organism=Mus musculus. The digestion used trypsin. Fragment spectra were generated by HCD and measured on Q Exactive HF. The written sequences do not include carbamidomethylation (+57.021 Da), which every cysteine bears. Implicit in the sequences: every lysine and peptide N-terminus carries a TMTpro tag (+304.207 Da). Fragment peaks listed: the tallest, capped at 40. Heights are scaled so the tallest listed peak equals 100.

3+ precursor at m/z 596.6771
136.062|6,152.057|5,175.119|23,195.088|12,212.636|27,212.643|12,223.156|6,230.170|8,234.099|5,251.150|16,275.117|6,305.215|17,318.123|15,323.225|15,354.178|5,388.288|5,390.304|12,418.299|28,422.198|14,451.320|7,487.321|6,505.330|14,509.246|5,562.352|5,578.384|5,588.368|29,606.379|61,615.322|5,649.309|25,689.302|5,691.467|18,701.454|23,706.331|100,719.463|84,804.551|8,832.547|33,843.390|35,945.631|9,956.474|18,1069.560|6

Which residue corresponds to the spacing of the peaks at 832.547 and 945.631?
Taking the difference yields 113.084, in agreement with leucine or isoleucine (L/I), residue mass 113.084.

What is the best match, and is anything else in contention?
{"LSTLILHGGGTVCR": 0.99}

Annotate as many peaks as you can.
[(175.119, "y1+"), (195.088, "internal HG"), (223.156, "internal LH-CO"), (251.150, "internal LH"), (305.215, "whole tag"), (318.123, "y2-NH3+"), (390.304, "a1+"), (418.299, "b1+"), (422.198, "y8++"), (487.321, "b2-H2O+"), (505.330, "b2+"), (578.384, "a3+"), (588.368, "b3-H2O+"), (606.379, "b3+"), (649.309, "y6+"), (689.302, "y7-NH3+"), (691.467, "a4+"), (701.454, "b4-H2O+"), (706.331, "y7+"), (719.463, "b4+"), (804.551, "a5+"), (832.547, "b5+"), (843.390, "y8+"), (945.631, "b6+"), (956.474, "y9+"), (1069.560, "y10+")]

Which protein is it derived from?
Telomeric repeat-binding factor 2-interacting protein 1 (Terf2ip, Q91VL8), residues 42 to 55.

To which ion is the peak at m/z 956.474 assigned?
m/z: 956.474 | Ion: y9+ | Description: the last 9 residues (LHGGGTVCR), charge 1+